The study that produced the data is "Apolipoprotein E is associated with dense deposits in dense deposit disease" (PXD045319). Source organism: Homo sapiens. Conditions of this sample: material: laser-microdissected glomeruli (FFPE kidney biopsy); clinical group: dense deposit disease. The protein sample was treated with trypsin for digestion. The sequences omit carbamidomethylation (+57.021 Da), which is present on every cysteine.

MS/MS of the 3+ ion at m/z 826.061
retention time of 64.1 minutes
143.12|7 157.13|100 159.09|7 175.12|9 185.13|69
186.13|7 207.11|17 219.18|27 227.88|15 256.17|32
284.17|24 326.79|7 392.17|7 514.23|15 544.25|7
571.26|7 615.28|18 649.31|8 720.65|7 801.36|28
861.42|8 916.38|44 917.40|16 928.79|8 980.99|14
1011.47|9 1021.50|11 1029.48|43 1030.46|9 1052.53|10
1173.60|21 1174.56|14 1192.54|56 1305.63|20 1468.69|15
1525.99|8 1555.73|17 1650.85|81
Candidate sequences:
1) AIAYSSLSQSYLYIDWTDN(+0.98)HK (98%)
Monoisotopic mass: 2475.1594 Da; Matched intensity: 60%; Backbone bonds with an ion: 12 of 20; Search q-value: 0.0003; Measured neutral mass: 2475.161 Da; Stretches of unproven order: A1-I2, Y4-Q9, D18-N19, H20-K21
Peak labels: y2 284.17, y4 514.23, y5 615.28, y6 801.36, y7 916.38, y8 1029.48, y9 1192.54, y10 1305.63, y11 1468.69, y12 1555.73, b2 185.13, b3 256.17, y8-H2O 1011.47, a2 157.13, W immonium 159.09